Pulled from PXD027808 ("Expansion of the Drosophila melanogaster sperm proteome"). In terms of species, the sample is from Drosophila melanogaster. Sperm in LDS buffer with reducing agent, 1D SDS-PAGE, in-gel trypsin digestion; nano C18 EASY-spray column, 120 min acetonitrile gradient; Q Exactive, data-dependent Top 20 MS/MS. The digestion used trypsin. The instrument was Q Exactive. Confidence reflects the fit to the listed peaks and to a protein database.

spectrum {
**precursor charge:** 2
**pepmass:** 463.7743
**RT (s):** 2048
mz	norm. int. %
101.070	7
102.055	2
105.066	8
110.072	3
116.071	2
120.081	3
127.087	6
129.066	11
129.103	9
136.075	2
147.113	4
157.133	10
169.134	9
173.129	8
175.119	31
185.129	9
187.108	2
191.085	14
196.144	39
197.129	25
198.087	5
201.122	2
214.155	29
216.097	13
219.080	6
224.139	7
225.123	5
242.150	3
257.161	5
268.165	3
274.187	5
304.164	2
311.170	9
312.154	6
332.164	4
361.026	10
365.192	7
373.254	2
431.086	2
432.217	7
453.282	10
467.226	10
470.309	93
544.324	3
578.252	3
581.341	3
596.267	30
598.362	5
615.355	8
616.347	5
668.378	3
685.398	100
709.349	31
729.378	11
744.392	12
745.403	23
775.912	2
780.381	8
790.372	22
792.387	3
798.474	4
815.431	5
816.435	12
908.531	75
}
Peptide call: QISQPVVR [0.99]
Mods: none
Precursor error: -0.5 ppm
Backbone bonds with an ion: 7 of 7
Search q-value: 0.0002
Taxon: Drosophila melanogaster
Neutral mass: 925.534 Da
Stretches of unproven order: none
Peaks accounted for: y1 175.119 | y2 274.187 | y3 373.254 | y4 470.309 | y5 598.362 | y6 685.398 | y7 798.474 | b2 242.150 | y2-NH3 257.161 | y4-NH3 453.282 | y5-NH3 581.341 | y6-NH3 668.378 | b2-H2O 224.139 | b2-NH3 225.123 | b3-H2O 311.170 | b3-NH3 312.154 | a1 101.070 | a2 214.155
Likely interfering peptide: M(ox)AIEYER (2+, m/z 464.22): b2 219.080 | b3 332.164 | y3 467.226 | y4 596.267 | y5 709.349 | y6 780.381